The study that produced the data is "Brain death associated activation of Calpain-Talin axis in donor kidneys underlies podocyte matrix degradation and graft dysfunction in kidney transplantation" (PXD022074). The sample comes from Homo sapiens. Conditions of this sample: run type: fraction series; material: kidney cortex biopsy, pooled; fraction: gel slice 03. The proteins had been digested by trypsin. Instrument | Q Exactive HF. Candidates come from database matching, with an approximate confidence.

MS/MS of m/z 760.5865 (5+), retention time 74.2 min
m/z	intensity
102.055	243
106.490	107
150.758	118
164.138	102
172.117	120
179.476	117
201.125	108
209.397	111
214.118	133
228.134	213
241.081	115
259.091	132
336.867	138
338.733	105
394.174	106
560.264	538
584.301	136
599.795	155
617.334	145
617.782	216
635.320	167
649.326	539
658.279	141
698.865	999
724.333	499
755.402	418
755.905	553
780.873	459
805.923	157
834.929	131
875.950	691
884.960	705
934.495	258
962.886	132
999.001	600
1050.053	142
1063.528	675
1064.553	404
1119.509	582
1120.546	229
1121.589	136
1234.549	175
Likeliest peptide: ALERREEEANVVLTGTVEEILNVDPVQHTYSC(cam)K
Confidence in the match: 90%
Runners-up: none
Molecular formula: C162H264N46O57S
Theoretical neutral mass: 3797.8894 Da
Error: +1.8 ppm
Protein: Agrin (AGRN, O00468)
Residues: 35-67
Organism: Homo sapiens
Observed mass: 3797.896 Da
Order not shown by the fragments: A1-E6, E7-N10, L13-T14, G15-T16, N22-V23, P25-H28, T29-Y30, S31-K33
Peak annotations:
394.17: y_3
658.28: y_5
1119.51: y_9
560.26: y_9^2
1234.55: y_10
617.78: y_10^2
724.33: y_12^2
780.87: y_13^2
755.40: b_6
599.80: b_10^2
649.33: b_11^2
698.87: b_12^2
805.92: b_14^2
884.96: b_16^2
934.50: b_17^2
999.00: b_18^2
1063.53: b_19^2
875.95: b_16-H2O^2
201.13: internal-TV
214.12: internal-NV
228.13: internal-LN
241.08: internal-EE-H2O
259.09: internal-EE
102.06: imm. E